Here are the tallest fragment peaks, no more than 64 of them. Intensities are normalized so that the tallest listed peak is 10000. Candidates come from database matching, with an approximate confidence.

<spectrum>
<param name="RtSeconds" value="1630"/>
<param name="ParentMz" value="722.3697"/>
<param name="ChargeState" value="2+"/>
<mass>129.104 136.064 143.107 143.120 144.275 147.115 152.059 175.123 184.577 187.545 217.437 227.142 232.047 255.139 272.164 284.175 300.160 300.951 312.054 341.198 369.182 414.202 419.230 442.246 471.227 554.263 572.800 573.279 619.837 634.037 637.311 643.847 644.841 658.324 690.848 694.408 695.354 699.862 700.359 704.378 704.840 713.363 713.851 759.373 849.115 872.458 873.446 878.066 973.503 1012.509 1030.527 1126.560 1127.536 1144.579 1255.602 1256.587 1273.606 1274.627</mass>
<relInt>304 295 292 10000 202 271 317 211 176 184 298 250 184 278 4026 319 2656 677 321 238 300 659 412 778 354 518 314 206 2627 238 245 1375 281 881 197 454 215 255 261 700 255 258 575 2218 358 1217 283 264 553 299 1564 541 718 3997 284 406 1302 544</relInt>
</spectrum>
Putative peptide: (cam)-IENGTITSETGHK, 50%
Observed mass: 1442.725 Da
Labelled peaks: y1 (147.115), y2 (284.175), y3 (341.198), y4 (442.246), y6 (658.324), y7 (759.373), y8 (872.458), y9 (973.503), y10 (1030.527), y11 (1144.579), y12 (1273.606), y12^2 (637.311), b2 (300.160), b3 (414.202), b4 (471.227), b8 (873.446), y1-H2O (129.104), y10-H2O (1012.509), y11-H2O (1126.560), y11-NH3 (1127.536), y12-H2O (1255.602), y12-NH3 (1256.587), b5-H2O (554.263), a1 (143.120), a2 (272.164), prec-H2O^2 (713.363), prec-NH3^2 (713.851)

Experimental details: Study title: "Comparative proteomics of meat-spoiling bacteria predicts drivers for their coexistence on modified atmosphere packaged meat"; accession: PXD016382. Experimental condition: material: bacterial cells; medium: meat simulation medium; time: exponential growth phase. Protease used: trypsin. Instrument: Q Exactive HF-X; fragmentation: HCD.